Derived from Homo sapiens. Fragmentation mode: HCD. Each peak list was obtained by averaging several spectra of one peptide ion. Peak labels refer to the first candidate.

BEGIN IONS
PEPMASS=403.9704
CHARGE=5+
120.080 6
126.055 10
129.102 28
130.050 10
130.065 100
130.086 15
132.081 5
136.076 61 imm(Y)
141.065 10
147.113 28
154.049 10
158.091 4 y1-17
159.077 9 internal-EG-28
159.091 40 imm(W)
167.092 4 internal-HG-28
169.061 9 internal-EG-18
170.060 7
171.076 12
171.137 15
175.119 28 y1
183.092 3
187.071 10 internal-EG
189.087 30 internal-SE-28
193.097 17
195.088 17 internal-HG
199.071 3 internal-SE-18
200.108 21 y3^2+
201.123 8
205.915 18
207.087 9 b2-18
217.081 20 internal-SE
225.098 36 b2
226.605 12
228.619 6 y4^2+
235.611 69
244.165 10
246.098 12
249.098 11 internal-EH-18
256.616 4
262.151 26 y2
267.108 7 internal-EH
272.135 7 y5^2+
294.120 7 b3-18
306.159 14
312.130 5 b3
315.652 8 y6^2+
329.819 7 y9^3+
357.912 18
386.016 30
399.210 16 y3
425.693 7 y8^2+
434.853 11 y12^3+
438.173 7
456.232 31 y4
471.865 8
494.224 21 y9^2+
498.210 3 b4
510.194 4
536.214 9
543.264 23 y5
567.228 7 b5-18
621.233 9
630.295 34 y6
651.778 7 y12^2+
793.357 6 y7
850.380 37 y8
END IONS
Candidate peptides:
#1 HSSWSEGEEHGYSSGHSR (very strong)
Modifications: none
Chemical formula: C83H114N28O32
Calculated monoisotopic mass: 2014.8154 Da
Bonds covered: 13 of 17
From protein: Filaggrin-2 (FLG2, Q5D862)
Residues: 131-148
Taxon: Homo sapiens